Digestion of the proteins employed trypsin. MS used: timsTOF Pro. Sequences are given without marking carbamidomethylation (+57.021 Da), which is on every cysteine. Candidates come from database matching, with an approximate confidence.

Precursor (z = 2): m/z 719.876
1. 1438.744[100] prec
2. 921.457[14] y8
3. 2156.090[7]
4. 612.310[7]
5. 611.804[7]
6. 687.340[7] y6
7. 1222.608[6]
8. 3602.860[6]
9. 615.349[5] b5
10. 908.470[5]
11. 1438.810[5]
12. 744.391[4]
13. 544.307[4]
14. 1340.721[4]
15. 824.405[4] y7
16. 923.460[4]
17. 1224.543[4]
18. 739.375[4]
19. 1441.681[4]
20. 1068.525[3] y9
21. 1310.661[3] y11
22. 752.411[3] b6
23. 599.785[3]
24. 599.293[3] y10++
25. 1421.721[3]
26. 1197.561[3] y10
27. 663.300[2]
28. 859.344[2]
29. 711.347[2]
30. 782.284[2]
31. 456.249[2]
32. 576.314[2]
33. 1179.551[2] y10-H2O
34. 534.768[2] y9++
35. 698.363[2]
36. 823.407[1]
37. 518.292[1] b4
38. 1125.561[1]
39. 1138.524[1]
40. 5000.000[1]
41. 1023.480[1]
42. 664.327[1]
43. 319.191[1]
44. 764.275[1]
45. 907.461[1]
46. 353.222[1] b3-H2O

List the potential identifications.
KIEFPHPNETAR - very high

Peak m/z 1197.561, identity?
For m/z 1197.561, the assignment is y10: the last 10 residues (EFPHPNETAR), charge 1+.